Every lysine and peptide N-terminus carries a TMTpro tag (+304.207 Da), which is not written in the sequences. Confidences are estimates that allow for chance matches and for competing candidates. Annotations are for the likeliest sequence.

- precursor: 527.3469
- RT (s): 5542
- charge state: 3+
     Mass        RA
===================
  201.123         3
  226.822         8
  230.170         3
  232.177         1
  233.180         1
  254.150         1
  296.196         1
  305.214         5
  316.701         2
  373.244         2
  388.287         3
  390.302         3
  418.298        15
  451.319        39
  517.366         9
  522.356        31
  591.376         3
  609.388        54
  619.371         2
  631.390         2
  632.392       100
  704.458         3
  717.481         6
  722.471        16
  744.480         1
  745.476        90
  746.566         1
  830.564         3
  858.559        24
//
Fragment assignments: y1 451.319 | y2 522.356 | y3 609.388 | y4 722.471 | b1 418.298 | b2 517.366 | b3 632.392 | b4 745.476 | b5 858.559 | y3-H2O 591.376 | y3-H2O^2+ 296.196 | y4-H2O 704.458 | a1 390.302 | a4 717.481 | a5 830.564 | int(LS) 201.123 | tag ion 305.214
Putative IDs: {"LVDLILSAK": "99%"}
Modified residues: only the fixed ones
Calculated monoisotopic mass: 1579.0206 Da
Mass error: -1.1 ppm
Intensity explained: 94%
Backbone bonds with an ion: 8 of 8
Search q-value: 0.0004
Protein's organism: Bdellovibrio bacteriovorus
Measured neutral mass: 1579.019 Da
Order taken from the database: none

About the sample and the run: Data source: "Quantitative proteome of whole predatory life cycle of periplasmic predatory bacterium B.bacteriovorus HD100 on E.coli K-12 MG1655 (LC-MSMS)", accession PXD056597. The material is from Bdellovibrio bacteriovorus HD100. Conditions of this sample: strain: HD100 and K-12 MG1655; material: cell pellet; genotype: wild type; medium: Ca/HEPES buffer. Peptides were produced with trypsin as the protease. The mass spectrometer was Orbitrap Fusion Lumos.